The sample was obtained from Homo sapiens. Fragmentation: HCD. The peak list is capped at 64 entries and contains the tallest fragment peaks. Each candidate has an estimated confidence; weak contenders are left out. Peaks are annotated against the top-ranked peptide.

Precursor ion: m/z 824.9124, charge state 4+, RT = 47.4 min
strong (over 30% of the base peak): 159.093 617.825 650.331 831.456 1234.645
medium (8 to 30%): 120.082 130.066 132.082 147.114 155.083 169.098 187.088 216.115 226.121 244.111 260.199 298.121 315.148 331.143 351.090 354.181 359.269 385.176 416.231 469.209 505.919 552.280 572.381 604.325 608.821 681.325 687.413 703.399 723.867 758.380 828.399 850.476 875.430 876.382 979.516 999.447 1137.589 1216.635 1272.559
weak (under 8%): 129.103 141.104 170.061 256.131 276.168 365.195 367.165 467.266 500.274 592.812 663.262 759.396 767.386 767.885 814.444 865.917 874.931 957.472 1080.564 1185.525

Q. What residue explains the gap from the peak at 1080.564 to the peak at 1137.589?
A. With a residue mass of 57.021, glycine (G) matches the gap of 57.025.

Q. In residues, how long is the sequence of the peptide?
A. Residue count: 31.

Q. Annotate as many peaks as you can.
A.
immonium W: 159.093
b(8)+: 831.456
y(11)+: 1234.645
y(11)++: 617.825
b(13)++: 650.331
internal-PAGQD: 469.209
y(7)+: 850.476
b(7)+: 703.399
internal-GW: 244.111
y(11)-H2O++: 608.821
immonium F: 120.082
y(2)+: 260.199
internal-QPAG: 354.181
b(8)++: 416.231
b(18)++ M+1: 875.430
b(6)+: 604.325
y(1)+: 147.114
internal-GW-CO: 216.115
y(5)+: 572.381
y(10)+: 1137.589
b(2)+: 169.098
b(15)-H2O++: 758.380
y(3)+: 359.269
y(6)+: 687.413
internal-WQ: 315.148
y(8)+: 979.516
y(11)-H2O+: 1216.635
internal-PGTE: 385.176
b(14)++: 723.867
b(3)+: 226.121
internal-PG: 155.083
internal-SGW: 331.143
a(2)+: 141.104
b(15)++ M+1: 767.885
b(18)++: 874.931
y(9)+: 1080.564
b(10)++: 500.274
b(15)++: 767.386
b(12)++: 592.812
b(18)-H2O++: 865.917
b(5)+: 467.266
y(1)-H2O+: 129.103
internal-QHV: 365.195
internal-PGT: 256.131

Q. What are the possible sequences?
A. PAGLQHVQPAGQDFSASGWQPGTEYDNVVLK
ID confidence: secure
Also possible: none in contention

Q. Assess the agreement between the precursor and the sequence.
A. The calculated m/z comes out at 824.9047, for an error of +9.3 ppm.

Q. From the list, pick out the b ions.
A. b2, b3, b5, b6, b7, b8, b10, b12, b13, b14, b15 and b18.

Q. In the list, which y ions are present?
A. y1, y2, y3, y5, y6, y7, y8, y9, y10 and y11.